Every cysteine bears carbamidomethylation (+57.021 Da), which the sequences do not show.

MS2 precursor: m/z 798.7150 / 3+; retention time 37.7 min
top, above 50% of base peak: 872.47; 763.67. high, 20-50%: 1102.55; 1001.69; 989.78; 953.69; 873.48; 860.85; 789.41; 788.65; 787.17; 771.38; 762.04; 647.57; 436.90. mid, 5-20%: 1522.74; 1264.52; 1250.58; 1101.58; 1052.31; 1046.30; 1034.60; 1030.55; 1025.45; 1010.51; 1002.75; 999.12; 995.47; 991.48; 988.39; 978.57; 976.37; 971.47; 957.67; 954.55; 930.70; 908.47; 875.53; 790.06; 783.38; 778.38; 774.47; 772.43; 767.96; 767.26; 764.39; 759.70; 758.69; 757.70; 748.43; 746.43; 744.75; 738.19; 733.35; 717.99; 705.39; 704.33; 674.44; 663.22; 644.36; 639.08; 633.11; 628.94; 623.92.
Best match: EDMLGQNSLLYEEPMNLIER (99%)
Molecular formula: C102H164N26O36S2; Calculated monoisotopic mass: 2393.1243 Da; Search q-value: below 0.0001; Precursor neutral mass: 2393.123 Da
Fragment annotation:
y7++: 436.90
b11-H2O++: 623.92
b11++: 633.11
y5: 644.36
y10++: 647.57
b6: 674.44
y11++: 704.33
b13++: 762.04
b7-NH3: 771.38
b7-NH3 13C: 772.43
y7: 872.47
y7 13C: 873.48
b8: 875.53
y16++: 953.69
b9-NH3: 971.47
b9: 988.39
b17++: 989.78
y8: 1001.69
y8 13C: 1002.75
y17++: 1010.51
b18++: 1046.30
b10: 1101.58
b11: 1264.52
b13: 1522.74

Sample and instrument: In terms of species, the sample is from Eubacterium limosum. Experimental condition: strain: ATCC 8486; material: cells; medium: defined medium with 50 mM proline betaine; treatment: growth substrate proline betaine. Protease used: trypsin. MS used: Orbitrap Fusion. Fragment masses are of low resolution, good to about 0.5 m/z.